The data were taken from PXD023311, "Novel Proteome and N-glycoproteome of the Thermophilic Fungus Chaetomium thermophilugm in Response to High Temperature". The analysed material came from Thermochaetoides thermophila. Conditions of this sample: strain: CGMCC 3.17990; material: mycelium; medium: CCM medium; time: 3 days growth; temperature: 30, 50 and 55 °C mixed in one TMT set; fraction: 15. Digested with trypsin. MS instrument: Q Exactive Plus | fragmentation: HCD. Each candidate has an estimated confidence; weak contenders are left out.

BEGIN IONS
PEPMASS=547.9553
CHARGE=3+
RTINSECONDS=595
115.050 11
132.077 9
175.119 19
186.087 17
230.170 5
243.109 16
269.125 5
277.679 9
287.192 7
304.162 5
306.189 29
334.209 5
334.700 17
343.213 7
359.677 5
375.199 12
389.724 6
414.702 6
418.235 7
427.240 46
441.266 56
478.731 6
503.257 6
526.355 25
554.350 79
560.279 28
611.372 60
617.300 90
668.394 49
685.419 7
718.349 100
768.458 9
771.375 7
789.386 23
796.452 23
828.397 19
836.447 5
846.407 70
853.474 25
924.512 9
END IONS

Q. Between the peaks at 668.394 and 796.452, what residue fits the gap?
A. The separation is 128.058, consistent with glutamine (Q) at residue mass 128.059.

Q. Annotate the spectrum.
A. 175.119 (y1 +R), 304.162 (y2 +E), 375.199 (y3 +A), 503.257 (y4 +Q), 560.279 (y5 +G), 617.300 (y6 +G), 718.349 (y7 +T), 359.677 (y7^2), 789.386 (y8 +A), 846.407 (y9 +G), 287.192 (b1 +(+229.16)-G), 441.266 (b3 +PG), 554.350 (b4 +L), 611.372 (b5 +G), 668.394 (b6 +G), 796.452 (b7 +Q), 853.474 (b8 +G), 924.512 (b9 +A), 771.375 (y8-H2O), 828.397 (y9-H2O), 414.702 (y9-H2O^2), 478.731 (y10-H2O^2), 836.447 (b8-NH3), 526.355 (a4), 768.458 (a7), 115.050 (int. GG), 186.087 (int. GQ), 243.109 (int. GGQ), 230.170 (whole tag)

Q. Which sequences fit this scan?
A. (+229.16)-GPGLGGQGATGGQAER (0.99)

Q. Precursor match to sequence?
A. The error is +0.4 ppm, given a calculated m/z of 547.9551.

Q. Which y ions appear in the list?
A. y1, y2, y3, y4, y5, y6, y7, y8 and y9.

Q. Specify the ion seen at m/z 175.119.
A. The signal at m/z 175.119 is annotated y1: the last residue (R), charge 1+.

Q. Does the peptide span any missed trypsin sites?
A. None present.